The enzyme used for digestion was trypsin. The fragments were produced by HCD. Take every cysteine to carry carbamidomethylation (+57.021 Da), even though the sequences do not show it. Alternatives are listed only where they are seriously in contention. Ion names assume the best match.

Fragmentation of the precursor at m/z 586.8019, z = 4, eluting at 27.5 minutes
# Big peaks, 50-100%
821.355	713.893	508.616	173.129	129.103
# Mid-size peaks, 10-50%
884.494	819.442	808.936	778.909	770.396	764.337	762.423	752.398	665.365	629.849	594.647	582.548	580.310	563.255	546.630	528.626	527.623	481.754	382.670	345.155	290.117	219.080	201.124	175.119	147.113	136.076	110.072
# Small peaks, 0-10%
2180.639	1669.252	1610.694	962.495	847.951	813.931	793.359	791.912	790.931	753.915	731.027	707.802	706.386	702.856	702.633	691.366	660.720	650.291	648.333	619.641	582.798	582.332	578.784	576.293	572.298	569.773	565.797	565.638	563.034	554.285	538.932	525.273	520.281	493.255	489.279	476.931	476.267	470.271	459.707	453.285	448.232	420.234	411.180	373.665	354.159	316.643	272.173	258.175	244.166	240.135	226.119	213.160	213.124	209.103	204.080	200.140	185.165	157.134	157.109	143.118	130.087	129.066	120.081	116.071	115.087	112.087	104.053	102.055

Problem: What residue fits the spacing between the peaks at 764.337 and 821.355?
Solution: Gap: 57.018 | Match: glycine (G) | Residue mass: 57.021

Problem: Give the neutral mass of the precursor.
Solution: 2343.178 Da; that is (m/z − 1.00728) times 4.

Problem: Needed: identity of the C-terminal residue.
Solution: Arginine [R].

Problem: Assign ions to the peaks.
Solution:
- immonium E, 102.055
- immonium R-NH3, 112.087
- immonium F, 120.081
- int. GA, 129.066
- y1-H2O, 157.109
- y1, 175.119
- int. AK, 200.140
- b6-H2O^2, 316.643
- b7-H2O^2, 345.155
- b7^2, 354.159
- b8-H2O^2, 373.665
- b8^2, 382.670
- b9^2, 411.180
- y11^3, 420.234
- b4, 448.232
- b10^2, 459.707
- y13^3, 476.267
- y5, 489.279
- y9-NH3^2, 493.255
- y14^3, 508.616
- y15^3, 527.623
- y16^3, 546.630
- b5, 563.255
- y17^3, 565.638
- y10^2, 565.797
- b17^3, 576.293
- precursor-NH3^4, 582.548
- precursor-NH3^4 isotope, 582.798
- y18^3, 594.647
- y11^2, 629.849
- b6, 650.291
- y12^2, 665.365
- y13^2, 713.893
- y14^2, 762.423
- b8, 764.337
- y15^2, 790.931
- a9, 793.359
- y16^2, 819.442
- b9, 821.355
- y17^2, 847.951

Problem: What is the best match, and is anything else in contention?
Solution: RGFSDSGGGPPAKQRDLEGAVSR (99%)

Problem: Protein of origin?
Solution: Pinin (PNN, Q9H307), residues 63 to 85.

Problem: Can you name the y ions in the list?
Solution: y1, y5, y10, y11, y12, y13, y14, y15, y16, y17 and y18.